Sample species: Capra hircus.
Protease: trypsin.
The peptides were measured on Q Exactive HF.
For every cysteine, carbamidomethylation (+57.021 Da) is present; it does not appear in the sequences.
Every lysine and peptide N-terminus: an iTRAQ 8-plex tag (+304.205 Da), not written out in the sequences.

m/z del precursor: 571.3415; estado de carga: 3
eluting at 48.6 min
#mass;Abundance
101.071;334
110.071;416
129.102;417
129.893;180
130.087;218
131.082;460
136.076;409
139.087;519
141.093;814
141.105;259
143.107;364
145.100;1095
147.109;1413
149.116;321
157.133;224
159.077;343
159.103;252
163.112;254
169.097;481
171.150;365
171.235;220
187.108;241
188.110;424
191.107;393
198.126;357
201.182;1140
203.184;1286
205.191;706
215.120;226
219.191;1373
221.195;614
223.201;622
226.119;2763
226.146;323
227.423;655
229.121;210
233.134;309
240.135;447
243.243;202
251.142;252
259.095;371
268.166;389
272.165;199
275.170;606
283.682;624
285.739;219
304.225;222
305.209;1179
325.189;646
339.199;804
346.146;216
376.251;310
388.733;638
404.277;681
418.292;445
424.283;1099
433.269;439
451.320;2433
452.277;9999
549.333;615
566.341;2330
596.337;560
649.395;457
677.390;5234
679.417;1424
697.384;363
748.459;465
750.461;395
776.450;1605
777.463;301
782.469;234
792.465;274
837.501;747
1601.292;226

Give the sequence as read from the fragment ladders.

Precursor record: m/z 571.3415 | charge 3+ | neutral mass 1711.003 Da.

Start at 19.018 (water plus a proton) and follow the y series from the C-terminus:
y1 451.320: +432.302 = K(+304.21)
y2 566.341: +115.021 = D
y3 679.417: +113.076 = L/I
y4 750.461: +71.044 = A
y5 837.501: +87.040 = S
Going from the last y ion to the whole peptide (MH+): 874.51 = a gap, not read here

The b ions, taken from the N-terminus, build up from a proton (1.007):
b1 452.277: +451.270 = F with the terminal +304.21
b2 549.333: +97.056 = P
b3 677.390: +128.057 = Q
b4 776.450: +99.060 = V

b 776.450 plus y 837.501 differs from the neutral mass plus two protons by 99.07 = V

The peptide assignment is FPQVVSALDK, for which the calculated mass is 1711.013 Da. The ladders do not distinguish L from I.

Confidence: 99%
Peaks accounted for:
* 452.277 = b1+
* 677.390 = b3+
* 226.119 = int(PQ)
* 451.320 = y1+
* 566.341 = y2+
* 776.450 = b4+
* 679.417 = y3+
* 305.209 = cleaved tag
* 424.283 = a1+
* 837.501 = y5+
* 549.333 = b2+
* 169.097 = int(VS-H2O)
* 748.459 = a4+
* 131.082 = int(SA-CO)
* 649.395 = a3+
* 750.461 = y4+
* 159.077 = int(SA)
* 101.071 = imm. Q
* 187.108 = int(VS)